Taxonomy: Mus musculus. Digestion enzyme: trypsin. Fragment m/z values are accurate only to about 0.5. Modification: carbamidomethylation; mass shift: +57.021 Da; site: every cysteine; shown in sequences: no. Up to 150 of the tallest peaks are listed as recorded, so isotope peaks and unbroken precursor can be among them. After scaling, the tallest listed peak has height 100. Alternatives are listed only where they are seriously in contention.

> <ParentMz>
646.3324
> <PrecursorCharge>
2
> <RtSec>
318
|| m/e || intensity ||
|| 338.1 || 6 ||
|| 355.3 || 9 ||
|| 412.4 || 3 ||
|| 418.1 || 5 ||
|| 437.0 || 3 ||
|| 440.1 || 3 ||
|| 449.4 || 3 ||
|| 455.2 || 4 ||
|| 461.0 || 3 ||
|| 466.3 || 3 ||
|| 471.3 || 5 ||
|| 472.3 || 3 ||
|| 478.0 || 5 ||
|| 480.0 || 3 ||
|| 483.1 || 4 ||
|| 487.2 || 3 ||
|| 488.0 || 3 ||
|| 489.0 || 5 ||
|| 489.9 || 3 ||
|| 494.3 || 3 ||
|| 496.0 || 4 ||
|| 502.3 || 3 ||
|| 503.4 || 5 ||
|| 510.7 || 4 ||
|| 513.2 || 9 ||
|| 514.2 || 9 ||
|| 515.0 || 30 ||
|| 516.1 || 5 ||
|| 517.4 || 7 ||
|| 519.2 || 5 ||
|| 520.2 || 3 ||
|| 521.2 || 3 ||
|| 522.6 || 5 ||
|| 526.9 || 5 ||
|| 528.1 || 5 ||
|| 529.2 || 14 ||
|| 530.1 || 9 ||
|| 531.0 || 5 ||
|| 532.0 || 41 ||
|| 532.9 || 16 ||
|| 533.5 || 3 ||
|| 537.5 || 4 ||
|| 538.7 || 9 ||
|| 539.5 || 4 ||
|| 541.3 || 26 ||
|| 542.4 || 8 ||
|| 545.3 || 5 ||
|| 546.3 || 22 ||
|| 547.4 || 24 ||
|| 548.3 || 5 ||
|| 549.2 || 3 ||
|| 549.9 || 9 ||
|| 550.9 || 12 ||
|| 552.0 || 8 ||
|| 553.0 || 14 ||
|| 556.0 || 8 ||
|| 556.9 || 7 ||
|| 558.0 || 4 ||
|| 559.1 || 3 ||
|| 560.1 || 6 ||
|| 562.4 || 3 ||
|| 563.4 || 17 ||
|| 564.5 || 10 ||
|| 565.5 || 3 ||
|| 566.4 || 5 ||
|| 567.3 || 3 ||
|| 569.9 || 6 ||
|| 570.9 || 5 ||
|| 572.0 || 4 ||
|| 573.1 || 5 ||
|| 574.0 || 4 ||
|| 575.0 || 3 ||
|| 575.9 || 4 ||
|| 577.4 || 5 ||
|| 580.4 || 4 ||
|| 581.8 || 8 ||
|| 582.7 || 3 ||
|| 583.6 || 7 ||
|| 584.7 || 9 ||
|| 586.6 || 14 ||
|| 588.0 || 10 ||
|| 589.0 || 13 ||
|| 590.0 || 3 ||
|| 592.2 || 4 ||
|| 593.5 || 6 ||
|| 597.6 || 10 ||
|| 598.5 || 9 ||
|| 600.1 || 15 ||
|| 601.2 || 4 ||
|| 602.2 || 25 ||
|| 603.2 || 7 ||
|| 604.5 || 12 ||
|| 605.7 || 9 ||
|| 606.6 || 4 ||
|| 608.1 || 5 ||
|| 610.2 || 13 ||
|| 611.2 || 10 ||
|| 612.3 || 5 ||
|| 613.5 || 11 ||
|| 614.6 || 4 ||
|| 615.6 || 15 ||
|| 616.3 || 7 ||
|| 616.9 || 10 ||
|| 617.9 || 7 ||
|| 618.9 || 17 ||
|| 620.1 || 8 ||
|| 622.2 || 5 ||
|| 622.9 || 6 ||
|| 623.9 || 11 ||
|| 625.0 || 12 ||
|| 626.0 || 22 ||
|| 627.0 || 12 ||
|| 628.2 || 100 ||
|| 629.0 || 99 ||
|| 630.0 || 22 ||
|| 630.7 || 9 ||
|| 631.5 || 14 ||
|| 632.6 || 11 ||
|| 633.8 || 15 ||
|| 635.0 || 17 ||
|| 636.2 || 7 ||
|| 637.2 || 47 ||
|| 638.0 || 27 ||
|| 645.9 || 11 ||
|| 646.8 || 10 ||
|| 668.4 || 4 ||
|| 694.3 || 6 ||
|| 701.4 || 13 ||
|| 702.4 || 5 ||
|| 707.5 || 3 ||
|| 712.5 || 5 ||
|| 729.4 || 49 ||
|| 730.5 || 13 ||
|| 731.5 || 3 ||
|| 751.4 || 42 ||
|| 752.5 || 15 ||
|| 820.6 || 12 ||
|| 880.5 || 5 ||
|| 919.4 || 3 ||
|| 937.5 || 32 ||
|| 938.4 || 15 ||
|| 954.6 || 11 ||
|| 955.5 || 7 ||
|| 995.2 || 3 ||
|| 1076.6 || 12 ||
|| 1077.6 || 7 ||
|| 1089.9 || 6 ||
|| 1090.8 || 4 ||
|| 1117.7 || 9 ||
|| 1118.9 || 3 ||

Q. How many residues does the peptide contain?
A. 11 amino acid residues.

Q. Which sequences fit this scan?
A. VVRGEGMPQYR
Conf.: high, 99%
Other possibilities: n/a

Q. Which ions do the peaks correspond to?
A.
- b3, 355.3
- b4, 412.4
- y3, 466.3
- b5, 541.3
- b5 iso1, 542.4
- y4-H2O, 545.3
- y4-NH3, 546.3
- y9²⁺, 547.4
- y4, 563.4
- precursor-H2O²⁺, 637.2
- b7, 729.4
- b7 iso1, 730.5
- y6, 751.4
- y6 iso1, 752.5
- y7, 880.5
- y8-H2O, 919.4
- y8, 937.5
- y8 iso1, 938.4
- b9, 954.6
- b9 iso1, 955.5
- b10, 1117.7

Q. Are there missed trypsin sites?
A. Uncut after R3; total 1.

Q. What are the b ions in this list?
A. b3, b4, b5, b7, b9 and b10.

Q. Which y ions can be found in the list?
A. y3, y4, y6, y7, y8 and y9.